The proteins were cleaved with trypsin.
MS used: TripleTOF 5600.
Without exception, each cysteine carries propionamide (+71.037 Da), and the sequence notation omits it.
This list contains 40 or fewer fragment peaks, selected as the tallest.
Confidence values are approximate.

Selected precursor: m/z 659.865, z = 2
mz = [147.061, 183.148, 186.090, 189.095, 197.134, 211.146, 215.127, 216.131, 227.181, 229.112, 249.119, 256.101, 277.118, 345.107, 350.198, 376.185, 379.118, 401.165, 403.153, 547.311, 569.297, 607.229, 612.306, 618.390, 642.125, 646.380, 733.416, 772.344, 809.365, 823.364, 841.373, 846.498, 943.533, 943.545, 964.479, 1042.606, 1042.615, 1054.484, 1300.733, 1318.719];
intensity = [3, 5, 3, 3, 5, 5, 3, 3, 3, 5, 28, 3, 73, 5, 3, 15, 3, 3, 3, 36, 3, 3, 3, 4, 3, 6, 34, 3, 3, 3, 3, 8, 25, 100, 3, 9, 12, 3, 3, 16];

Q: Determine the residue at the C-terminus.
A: Lysine (K).

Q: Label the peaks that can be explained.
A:
547.311: y(5)
646.380: y(6)
733.416: y(7)
846.498: y(8)
943.545: y(9)
1042.615: y(10)
277.118: b(2)
376.185: b(3)
249.119: a(2)
183.148: int(PI-CO)
211.146: int(PI)

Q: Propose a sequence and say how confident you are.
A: FEVPISVPTTTK 99%

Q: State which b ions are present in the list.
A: b2 and b3.

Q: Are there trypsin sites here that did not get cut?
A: No, none.

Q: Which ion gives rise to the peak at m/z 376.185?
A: The peak at m/z 376.185 is b(3): the first 3 residues (FEV), charge 1+.

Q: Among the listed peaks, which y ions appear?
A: y5, y6, y7, y8, y9 and y10.